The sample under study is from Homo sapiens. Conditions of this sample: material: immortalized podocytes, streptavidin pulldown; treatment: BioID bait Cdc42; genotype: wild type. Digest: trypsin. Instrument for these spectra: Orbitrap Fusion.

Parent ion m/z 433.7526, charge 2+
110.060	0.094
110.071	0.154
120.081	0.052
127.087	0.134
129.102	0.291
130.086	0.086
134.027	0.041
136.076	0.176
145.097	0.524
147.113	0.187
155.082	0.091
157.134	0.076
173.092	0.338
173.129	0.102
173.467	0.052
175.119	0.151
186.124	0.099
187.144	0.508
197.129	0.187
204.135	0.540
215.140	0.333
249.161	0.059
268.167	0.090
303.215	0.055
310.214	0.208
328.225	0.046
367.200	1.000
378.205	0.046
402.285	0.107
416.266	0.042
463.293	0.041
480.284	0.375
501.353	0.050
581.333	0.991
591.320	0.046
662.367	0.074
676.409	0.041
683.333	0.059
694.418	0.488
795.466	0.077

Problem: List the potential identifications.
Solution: ATITLYGK 0.99

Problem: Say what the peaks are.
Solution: y1-H2O (129.102), y1-NH3 (130.086), imm Y (136.076), a2 (145.097), y1 (147.113), b2-H2O (155.082), b2 (173.092), y2-H2O (186.124), int. TI-CO (187.144), int. TI-H2O (197.129), y2 (204.135), int. TI (215.140), b3-H2O (268.167), int. ITL-H2O (310.214), int. ITL (328.225), y3 (367.200), int. TLY (378.205), y4 (480.284), y5 (581.333), y6-H2O (676.409), y6 (694.418), y7 (795.466)

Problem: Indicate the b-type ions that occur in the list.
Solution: b2.